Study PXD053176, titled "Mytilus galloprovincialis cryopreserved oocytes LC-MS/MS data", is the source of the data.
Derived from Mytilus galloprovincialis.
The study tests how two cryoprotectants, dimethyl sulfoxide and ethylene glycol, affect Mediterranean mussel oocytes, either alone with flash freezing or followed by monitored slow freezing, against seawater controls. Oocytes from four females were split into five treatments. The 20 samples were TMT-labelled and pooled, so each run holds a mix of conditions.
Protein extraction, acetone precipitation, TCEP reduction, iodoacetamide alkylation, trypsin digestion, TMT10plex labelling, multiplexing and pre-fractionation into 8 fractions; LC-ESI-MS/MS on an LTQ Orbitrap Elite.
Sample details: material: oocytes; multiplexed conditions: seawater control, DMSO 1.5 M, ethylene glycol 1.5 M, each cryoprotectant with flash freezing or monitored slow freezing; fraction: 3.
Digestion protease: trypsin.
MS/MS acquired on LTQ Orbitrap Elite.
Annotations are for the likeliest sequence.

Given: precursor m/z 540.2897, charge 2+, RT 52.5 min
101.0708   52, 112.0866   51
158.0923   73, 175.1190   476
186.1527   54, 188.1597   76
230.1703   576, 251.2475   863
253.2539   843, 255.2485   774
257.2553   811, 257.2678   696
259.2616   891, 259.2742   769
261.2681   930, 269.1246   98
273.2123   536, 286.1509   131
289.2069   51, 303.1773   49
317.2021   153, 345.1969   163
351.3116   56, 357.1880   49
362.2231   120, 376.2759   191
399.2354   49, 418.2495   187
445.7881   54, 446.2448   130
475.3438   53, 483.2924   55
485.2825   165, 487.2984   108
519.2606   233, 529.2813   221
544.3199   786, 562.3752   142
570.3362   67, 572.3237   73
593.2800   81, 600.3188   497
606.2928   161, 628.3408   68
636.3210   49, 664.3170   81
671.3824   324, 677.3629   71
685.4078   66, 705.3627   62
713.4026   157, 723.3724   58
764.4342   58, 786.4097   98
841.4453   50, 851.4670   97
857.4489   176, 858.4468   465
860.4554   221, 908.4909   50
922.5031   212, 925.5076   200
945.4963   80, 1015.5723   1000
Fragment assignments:
m/z 175.1190: y1
m/z 303.1773: y2
m/z 487.2984: y4
m/z 345.1969: b1
m/z 446.2448: b2
m/z 593.2800: b3
m/z 664.3170: b4
m/z 158.0923: y1-17
m/z 286.1509: y2-17
m/z 399.2354: y3-17
m/z 570.3362: y5-64
m/z 671.3824: y6-64
m/z 529.2813: b3-64
m/z 600.3188: b4-64
m/z 713.4026: b5-64
m/z 317.2021: a1
m/z 418.2495: a2
m/z 636.3210: a4
m/z 101.0708: Imm-Q
m/z 112.0866: Imm-R-17
m/z 230.1703: tag ion
Sequence: [TMT6plex]-DTM[Oxidation]ALQR
Chance of being right: 90%
Modifications: a TMT 6/10/11-plex tag on the N-terminus and oxidation on M3; Backbone bonds with an ion: 6 of 6; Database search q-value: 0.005; Species: Mytilus galloprovincialis; Measured neutral mass: 1078.565 Da; Order taken from the database: none